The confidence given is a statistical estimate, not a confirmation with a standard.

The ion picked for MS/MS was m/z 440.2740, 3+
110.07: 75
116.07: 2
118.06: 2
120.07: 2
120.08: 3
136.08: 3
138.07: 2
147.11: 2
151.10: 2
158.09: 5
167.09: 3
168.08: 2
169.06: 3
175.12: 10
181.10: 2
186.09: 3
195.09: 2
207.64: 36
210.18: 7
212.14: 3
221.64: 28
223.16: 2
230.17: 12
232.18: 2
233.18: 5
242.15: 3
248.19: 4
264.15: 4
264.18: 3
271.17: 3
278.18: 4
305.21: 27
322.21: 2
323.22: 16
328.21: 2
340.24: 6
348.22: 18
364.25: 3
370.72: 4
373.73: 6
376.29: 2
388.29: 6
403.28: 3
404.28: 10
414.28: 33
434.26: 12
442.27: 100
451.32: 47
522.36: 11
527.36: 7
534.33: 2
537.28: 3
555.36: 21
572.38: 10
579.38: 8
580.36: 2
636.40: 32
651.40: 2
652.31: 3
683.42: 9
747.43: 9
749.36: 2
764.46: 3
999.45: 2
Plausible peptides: {"[TMTpro]-HLQGGAK[TMTpro]": 0.99}
Modified residues: a TMTpro tag on the N-terminus and a TMTpro tag on K7
Chemical formula: C46[13C]14H101N13[15N]4O15
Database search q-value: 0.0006
Protein match: Glyceraldehyde-3-phosphate dehydrogenase (GAPDH, P04406)
Residues: 111-117
Organism: Homo sapiens
Fragment ions:
- 110.07: H immonium
- 158.09: int QG-CO
- 186.09: int QG
- 221.64: b1++
- 242.15: int LQ
- 278.18: b2++
- 305.21: intact tag
- 370.72: b4++
- 414.28: a1
- 442.27: b1
- 451.32: y1
- 522.36: y2
- 527.36: a2
- 555.36: b2
- 579.38: y3
- 636.40: y4
- 683.42: b3
- 747.43: y5-NH3
- 764.46: y5

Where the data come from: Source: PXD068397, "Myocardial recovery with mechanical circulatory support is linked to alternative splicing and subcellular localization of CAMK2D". This one is from Homo sapiens. Protein cleavage by trypsin. MS/MS acquired on Q Exactive HF-X. Where isotope peaks gave a fragment's charge, it was converted to its singly charged m/z.